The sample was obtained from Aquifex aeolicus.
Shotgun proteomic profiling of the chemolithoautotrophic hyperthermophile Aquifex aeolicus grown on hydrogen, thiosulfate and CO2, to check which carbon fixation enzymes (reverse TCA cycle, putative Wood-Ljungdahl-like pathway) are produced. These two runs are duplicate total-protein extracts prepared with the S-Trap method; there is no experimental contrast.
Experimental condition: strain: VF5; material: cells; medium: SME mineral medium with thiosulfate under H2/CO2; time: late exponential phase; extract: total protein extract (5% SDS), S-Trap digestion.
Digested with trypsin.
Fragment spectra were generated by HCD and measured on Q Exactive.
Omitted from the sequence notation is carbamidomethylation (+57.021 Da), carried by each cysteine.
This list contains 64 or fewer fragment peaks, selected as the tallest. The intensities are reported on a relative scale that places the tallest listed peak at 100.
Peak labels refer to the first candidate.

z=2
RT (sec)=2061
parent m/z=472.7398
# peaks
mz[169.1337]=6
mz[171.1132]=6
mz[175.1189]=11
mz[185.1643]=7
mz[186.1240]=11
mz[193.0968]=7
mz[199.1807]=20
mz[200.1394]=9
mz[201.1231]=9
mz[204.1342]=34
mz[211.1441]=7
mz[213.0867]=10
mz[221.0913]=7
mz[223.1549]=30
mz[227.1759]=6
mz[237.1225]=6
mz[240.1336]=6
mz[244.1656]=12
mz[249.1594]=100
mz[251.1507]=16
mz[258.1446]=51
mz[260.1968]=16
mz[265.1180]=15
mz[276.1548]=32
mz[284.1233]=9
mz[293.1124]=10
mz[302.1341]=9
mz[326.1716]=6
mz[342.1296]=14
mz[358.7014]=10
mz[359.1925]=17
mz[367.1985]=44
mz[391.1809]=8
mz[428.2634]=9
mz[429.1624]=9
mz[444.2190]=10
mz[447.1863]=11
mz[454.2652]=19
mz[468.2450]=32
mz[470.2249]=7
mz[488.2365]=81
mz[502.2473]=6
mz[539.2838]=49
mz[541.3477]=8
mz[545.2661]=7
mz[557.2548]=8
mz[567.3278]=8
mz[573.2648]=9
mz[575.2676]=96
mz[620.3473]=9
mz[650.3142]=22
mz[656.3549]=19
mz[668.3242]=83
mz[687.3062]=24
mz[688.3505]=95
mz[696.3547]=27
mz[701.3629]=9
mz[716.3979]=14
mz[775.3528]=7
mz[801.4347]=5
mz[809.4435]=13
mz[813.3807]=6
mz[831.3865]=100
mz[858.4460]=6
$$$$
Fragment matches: y2 204.1342 | y3 367.1985 | y4 468.2450 | y5 539.2838 | y6 668.3242 | y7 831.3865 | y2-H2O 186.1240 | y6-H2O 650.3142 | y7-H2O 813.3807 | a2 249.1594 | EAT-H2O internal 284.1233 | EAT internal 302.1341
Candidates:
  IYEATYGK (very strong)
Explained intensity: 36%
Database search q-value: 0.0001
Taxon: Aquifex aeolicus
Likely also present: SGIISPDEK, charge 2, m/z 473.25; its peaks: b3 258.1446 | y2 276.1548 | y3 391.1809 | y4 488.2365 | y5 575.2676 | y6 688.3505 | y7 801.4347